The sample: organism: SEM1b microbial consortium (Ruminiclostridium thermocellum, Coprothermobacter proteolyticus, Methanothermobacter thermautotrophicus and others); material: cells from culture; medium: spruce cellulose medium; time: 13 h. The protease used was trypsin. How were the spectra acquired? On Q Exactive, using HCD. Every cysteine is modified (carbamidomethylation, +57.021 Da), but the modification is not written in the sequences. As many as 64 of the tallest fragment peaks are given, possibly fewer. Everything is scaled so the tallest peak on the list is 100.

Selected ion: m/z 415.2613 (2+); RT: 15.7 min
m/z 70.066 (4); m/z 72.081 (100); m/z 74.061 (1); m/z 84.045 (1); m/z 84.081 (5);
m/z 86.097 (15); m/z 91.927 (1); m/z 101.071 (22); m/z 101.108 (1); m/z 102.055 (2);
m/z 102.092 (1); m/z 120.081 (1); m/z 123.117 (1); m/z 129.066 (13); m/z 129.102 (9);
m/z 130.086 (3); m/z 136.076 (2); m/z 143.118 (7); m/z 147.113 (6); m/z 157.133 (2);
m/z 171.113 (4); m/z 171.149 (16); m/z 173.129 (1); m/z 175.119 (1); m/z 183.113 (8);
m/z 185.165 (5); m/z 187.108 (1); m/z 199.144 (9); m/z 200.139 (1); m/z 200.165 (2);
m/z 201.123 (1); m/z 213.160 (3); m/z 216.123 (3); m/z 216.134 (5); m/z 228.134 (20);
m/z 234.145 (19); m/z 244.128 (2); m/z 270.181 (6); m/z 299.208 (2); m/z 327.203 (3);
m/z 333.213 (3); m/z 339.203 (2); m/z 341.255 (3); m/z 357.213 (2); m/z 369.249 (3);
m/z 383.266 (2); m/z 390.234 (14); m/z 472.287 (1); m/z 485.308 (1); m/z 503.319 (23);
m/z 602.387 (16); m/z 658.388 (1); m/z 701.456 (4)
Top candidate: GAVVLGVSK
Match probability: 99%
Modifications: none; Chemical formula: C37H68N10O11; Monoisotopic mass: 828.5069 Da; Bonds covered: 7 of 8; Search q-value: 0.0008; From protein: thioredoxin-dependent peroxiredoxin (Cthe_1465, A3DFG5); Protein positions: 62-70; Organism: Acetivibrio thermocellus; Order not fixed by the main ion series: G1-A2
Matched peaks:
72.081	imm(V)
84.081	imm(K-NH3)
86.097	imm(L/I)
101.071	a2
101.108	imm(K)
129.066	b2
129.102	y1-H2O
130.086	y1-NH3
143.118	internal AV-CO
147.113	y1
171.113	internal AV
171.149	internal VV-CO
185.165	internal VL-CO
187.108	y4-NH3^2+
199.144	internal VV
200.139	a3
213.160	internal VL
216.134	y2-H2O
228.134	b3
234.145	y2
244.128	internal GVS
270.181	internal AVV
299.208	a4
327.203	b4
333.213	y3
357.213	internal LGVS
369.249	internal VVLG
383.266	internal AVVL
390.234	y4
485.308	y5-H2O
503.319	y5
602.387	y6
701.456	y7